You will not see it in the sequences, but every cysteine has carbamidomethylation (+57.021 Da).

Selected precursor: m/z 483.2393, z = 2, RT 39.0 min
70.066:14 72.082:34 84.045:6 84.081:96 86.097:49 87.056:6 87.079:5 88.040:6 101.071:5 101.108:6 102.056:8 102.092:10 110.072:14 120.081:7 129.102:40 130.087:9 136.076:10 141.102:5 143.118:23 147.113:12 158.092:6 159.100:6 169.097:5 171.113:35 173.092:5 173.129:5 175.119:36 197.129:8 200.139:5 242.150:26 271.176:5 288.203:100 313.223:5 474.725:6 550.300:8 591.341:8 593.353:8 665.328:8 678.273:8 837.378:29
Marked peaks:
84.081	Imm-K-17
86.097	Imm-L/I
88.040	Imm-D
101.108	a1
120.081	Imm-F
158.092	y1-17
169.097	b2-17
175.119	y1
271.176	y2-17
288.203	y2
474.725	parent-17(2+)
550.300	y4
665.328	y5
678.273	b6
837.378	y7
Suggested sequence: KGDDFDIR
Confidence: secure, 99%
Lower-ranked matches: none found
Theoretical neutral mass: 964.4614 Da
Intensity explained: 54%
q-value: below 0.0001
Organism: Caenorhabditis elegans
Measured neutral mass: 964.464 Da
Stretches of unproven order: G2-D3, F5-D6

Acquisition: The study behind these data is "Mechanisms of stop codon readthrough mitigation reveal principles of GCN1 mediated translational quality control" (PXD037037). Species listed for the study: Caenorhabditis elegans and Homo sapiens. Digested with trypsin. Fragment spectra were generated by HCD and measured on Q Exactive HF.